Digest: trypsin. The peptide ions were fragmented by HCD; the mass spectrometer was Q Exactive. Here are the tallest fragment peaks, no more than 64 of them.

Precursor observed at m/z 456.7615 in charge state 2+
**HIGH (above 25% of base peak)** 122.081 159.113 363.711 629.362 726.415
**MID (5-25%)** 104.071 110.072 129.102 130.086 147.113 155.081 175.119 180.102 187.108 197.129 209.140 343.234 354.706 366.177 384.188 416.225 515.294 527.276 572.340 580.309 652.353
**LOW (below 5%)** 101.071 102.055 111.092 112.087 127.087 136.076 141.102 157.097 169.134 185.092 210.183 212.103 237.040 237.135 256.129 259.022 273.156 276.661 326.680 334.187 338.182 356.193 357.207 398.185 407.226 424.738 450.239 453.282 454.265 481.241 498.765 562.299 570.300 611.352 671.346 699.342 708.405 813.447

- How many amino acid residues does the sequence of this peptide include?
  Number of residues: 9.

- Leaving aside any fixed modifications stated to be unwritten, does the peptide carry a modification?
  No, none to report.

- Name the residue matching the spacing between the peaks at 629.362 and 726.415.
  The gap amounts to 97.053; the matching residue is proline (P) at residue mass 97.053.

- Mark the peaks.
  363.711 y7^2, 726.415 y7, 629.362 y6, 159.113 a2, 343.234 y3, 384.188 internal PGTQ, 147.113 y1, 129.102 y1-H2O, 187.108 b2, 354.706 y7-H2O^2, 130.086 y1-NH3, 155.081 internal PG, 572.340 y5, 197.129 internal PV, 580.309 internal PGTQPV, 127.087 internal PG-CO, 169.134 internal PV-CO, 481.241 internal PGTQP, 813.447 y8, 157.097 internal SP-CO, 256.129 internal PGT, 708.405 y7-H2O, 407.226 y8^2, 611.352 y6-H2O, 454.265 y4-NH3, 101.071 imm Q, 185.092 internal SP, 453.282 y4-H2O

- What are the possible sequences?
  VSPGTQPVK
Confidence in the match: confident, 99%
Competing matches: none in contention